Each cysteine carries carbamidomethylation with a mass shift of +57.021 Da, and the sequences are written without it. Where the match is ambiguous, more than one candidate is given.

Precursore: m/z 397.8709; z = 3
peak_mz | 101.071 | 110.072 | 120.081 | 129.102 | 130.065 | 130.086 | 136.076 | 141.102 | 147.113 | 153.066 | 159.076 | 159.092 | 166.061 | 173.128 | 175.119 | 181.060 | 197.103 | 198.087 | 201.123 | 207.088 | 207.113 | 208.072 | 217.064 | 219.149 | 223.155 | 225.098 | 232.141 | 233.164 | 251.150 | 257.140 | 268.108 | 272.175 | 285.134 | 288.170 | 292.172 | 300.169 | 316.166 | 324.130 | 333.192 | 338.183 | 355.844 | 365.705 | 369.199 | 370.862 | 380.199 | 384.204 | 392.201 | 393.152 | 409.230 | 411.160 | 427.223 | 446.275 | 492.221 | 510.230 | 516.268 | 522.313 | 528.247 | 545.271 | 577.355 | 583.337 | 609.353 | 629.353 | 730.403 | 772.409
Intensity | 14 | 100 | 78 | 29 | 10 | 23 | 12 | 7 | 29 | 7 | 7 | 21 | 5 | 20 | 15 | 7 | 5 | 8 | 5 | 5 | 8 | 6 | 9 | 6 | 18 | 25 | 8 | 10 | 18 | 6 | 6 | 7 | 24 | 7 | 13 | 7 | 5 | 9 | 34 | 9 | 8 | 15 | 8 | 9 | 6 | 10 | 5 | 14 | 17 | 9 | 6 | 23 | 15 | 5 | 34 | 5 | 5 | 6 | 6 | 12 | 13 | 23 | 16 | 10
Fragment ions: 110.072 (immonium H), 120.081 (immonium F), 129.102 (y1-H2O), 130.086 (y1-NH3), 147.113 (y1), 159.092 (immonium W), 173.128 (TV-CO internal), 198.087 (b2-CH4SO), 201.123 (TV internal), 223.155 (HI-CO internal), 251.150 (HI internal), 257.140 (FH-CO internal), 272.175 (IW-CO internal), 285.134 (FH internal), 292.172 (y4 2+), 300.169 (IW internal), 316.166 (y2-NH3), 333.192 (y2), 365.705 (y5 2+), 384.204 (VFH internal), 446.275 (y3), 545.271 (b5-CH4SO), 583.337 (y4), 730.403 (y5)
Best hit: M[Oxidation]NTVFHIWK [99%]
Chemical formula: C56H82N14O13S
Monoisotopic mass: 1190.5907 Da
Mass error: +0.2 ppm
Explained intensity: 57%
Backbone bonds with an ion: 5 of 8
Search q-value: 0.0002
From protein: Protein NipSnap homolog 3A (NIPSNAP3A, Q9UFN0)
Protein positions: 81-89
Taxon: Homo sapiens

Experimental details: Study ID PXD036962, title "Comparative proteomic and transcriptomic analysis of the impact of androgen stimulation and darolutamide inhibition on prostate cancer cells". Sample source (organism): Homo sapiens. Digested with trypsin. Instrument: Q Exactive Plus; fragmentation: HCD.